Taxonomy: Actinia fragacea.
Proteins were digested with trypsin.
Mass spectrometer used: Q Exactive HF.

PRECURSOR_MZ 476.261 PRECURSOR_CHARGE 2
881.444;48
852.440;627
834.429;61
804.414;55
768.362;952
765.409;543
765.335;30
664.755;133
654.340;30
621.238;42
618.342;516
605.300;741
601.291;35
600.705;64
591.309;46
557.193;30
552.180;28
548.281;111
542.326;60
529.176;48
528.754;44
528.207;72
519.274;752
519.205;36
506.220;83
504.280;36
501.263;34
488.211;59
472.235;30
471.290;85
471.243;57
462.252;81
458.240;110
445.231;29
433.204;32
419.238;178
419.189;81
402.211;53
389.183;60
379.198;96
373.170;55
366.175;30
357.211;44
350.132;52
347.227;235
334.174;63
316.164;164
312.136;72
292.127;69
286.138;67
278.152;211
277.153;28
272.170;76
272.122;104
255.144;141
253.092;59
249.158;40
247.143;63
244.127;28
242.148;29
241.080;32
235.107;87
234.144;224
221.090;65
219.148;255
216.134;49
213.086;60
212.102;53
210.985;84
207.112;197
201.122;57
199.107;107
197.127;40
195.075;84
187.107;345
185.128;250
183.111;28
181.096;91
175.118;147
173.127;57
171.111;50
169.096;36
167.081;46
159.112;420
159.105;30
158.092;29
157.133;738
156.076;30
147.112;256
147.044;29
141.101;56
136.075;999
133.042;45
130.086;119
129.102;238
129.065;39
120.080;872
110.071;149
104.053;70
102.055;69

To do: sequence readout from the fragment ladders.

In neutral form, the 2+ precursor at m/z 476.261 has a mass of 950.507 Da.

We read the y series from the C-terminus, starting from water plus a proton (19.018):
y1 147.112: +128.094 = K
y2 234.144: +87.032 = S
y3 347.227: +113.083 = L/I
y4 462.252: +115.025 = D
y5 519.274: +57.022 = G
y6 618.342: +99.068 = V
y7 765.409: +147.067 = F
y8 852.440: +87.031 = S
End of the y ladder to MH+: 99.07 = V

With a proton (1.007) as the starting point, the b ladder from the N-terminus reads:
b2 187.107: +186.100 = a mass that would fit S + V
b3 334.174: +147.067 = F

VSFVGDLSK is the matched peptide, and its calculated mass is 950.507 Da. The mass differences alone cannot distinguish L from I.

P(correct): 99%
Assignments: imm(F) = 120.080, y1-H2O = 129.102, y1-NH3 = 130.086, y1 = 147.112, a2 = 159.112, b2-H2O = 169.096, internal LS-CO = 173.127, internal LS-H2O = 183.111, b2 = 187.107, internal LS = 201.122, internal SF-CO = 207.112, y2-H2O = 216.134, internal FV-CO = 219.148, y2 = 234.144, internal SF = 235.107, internal FV = 247.143, internal VGD = 272.122, internal GDL = 286.138, b3-H2O = 316.164, b3 = 334.174, y3 = 347.227, internal GDLS = 373.170, internal FVGD = 419.189, y4-NH3 = 445.231, y4 = 462.252, y5-H2O = 501.263, y5 = 519.274, y6 = 618.342, y7 = 765.409, y8-H2O = 834.429, y8 = 852.440